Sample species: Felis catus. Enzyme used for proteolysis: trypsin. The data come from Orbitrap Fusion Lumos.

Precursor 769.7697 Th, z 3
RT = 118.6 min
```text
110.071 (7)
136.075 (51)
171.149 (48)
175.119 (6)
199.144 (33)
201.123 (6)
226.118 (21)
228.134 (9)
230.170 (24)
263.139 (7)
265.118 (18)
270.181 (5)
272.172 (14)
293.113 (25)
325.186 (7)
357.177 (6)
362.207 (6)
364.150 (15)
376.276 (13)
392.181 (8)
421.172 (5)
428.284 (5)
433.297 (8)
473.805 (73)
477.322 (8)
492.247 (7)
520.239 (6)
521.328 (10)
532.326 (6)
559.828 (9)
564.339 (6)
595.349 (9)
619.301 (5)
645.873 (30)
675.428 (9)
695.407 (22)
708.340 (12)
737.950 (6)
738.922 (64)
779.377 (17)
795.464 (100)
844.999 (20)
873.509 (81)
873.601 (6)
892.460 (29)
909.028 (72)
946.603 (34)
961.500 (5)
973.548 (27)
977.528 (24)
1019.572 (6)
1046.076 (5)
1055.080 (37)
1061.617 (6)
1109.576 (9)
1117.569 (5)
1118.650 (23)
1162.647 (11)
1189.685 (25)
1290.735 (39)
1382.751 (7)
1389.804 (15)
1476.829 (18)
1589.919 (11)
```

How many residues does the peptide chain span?
It has 20 residues.

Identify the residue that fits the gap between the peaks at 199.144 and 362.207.
The observed gap, 163.063, agrees with the residue mass of tyrosine (Y), 163.063.

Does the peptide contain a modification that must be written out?
Yes, the following: a TMT 6/10/11-plex tag on K16.

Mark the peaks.
y1 +R 175.119
y2 +P 272.172
y4 +FI 532.326
y6 +GK(tmt) 946.603
y6 2+ 473.805
y8 +GD 1118.650
y8 2+ 559.828
y9 +A 1189.685
y9 2+ 595.349
y10 +T 1290.735
y10 2+ 645.873
y11 +V 1389.804
y11 2+ 695.407
y12 +S 1476.829
y12 2+ 738.922
y13 +L 1589.919
y13 2+ 795.464
y14 2+ +V 844.999
y15 2+ +G 873.509
y16 2+ +A 909.028
y17 2+ +E 973.548
y18 2+ +Y 1055.080
b2 +VV 199.144
b3 +Y 362.207
y18-H2O 2+ 1046.076
a2 171.149
internal LS 201.123
internal AGV 228.134
internal VY 263.139
internal YE-CO 265.118
internal GVL 270.181
internal YE 293.113
internal EAGV 357.177
internal YEA 364.150
internal VYE 392.181
internal YEAG 421.172
immonium Y 136.075
cleaved tag 230.170

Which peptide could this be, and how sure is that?
VVYEAGVLSVTAGDGK(tmt)FIPR
Probability: 99%
Other possibilities: nothing close

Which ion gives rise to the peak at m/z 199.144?
The ion observed at m/z 199.144 is b2. It represents the first 2 residues (VV), charge 1+.

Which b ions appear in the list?
b2 and b3.

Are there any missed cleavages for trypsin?
Number missed: 1, directly after K16.

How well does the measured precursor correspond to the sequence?
The deviation from the calculated m/z of 769.7685 is +1.5 ppm.